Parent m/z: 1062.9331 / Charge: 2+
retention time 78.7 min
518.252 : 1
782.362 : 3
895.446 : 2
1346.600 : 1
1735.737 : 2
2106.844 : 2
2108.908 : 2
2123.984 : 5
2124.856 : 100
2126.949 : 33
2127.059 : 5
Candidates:
- [-17.0265]-QYDYGDHEEFVC[+57.0215]FTGFK (prob. 60%)
Precursor neutral mass: 2123.852 Da
Peak identities: y14 at 1735.737, precursor at 2124.856

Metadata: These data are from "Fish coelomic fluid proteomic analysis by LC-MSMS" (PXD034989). Cleavage enzyme: trypsin. The spectra were recorded on timsTOF Pro.